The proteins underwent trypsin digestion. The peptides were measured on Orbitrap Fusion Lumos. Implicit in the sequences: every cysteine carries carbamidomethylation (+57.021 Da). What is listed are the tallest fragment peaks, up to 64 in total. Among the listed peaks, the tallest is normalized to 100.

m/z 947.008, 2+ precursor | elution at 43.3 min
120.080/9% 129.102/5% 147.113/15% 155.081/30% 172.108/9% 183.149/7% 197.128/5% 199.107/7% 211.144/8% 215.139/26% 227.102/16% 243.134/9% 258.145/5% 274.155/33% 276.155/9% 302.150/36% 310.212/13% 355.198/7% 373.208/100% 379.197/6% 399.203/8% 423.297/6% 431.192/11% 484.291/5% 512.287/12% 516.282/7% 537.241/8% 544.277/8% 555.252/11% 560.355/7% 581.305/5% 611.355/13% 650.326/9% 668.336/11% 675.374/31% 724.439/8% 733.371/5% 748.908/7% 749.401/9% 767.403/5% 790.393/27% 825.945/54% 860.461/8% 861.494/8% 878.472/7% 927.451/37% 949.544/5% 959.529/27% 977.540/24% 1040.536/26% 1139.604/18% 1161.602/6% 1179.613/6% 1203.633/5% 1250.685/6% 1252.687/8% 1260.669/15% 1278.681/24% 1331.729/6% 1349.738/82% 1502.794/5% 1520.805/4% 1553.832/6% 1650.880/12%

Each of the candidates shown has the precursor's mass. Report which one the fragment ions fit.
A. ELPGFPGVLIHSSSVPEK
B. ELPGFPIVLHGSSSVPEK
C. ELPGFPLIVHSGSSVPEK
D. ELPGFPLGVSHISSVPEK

Best fit: B
b and y ions matched to peaks: 14 for A, 18 for B, 16 for C and 14 for D.

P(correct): 0.99
Explained peaks: 120.08 (imm. F); 129.10 (y1-H2O); 147.11 (y1); 155.08 (int(PG)); 183.15 (int(LP-CO)); 197.13 (int(VP)); 199.11 (int(PE-CO)); 211.14 (int(LP)); 215.14 (a2); 227.10 (int(PE)); 243.13 (b2); 258.15 (y2-H2O); 276.16 (y2); 302.15 (int(PGF)); 310.21 (int(PIV)); 355.20 (y3-H2O); 373.21 (y3); 379.20 (b4-H2O); 399.20 (int(PGFP)); 423.30 (int(PIVL)); 512.29 (int(PGFPI)); 516.28 (a5); 544.28 (b5); 560.36 (int(PIVLH)); 611.36 (int(PGFPIV)); 675.37 (y13++); 733.37 (y7); 748.91 (y14++); 790.39 (y8); 825.95 (y16++); 927.45 (y9); 1040.54 (y10); 1139.60 (y11); 1252.69 (y12); 1331.73 (y13-H2O); 1349.74 (y13); 1502.79 (b15-H2O); 1520.81 (b15); 1553.83 (y15); 1650.88 (y16)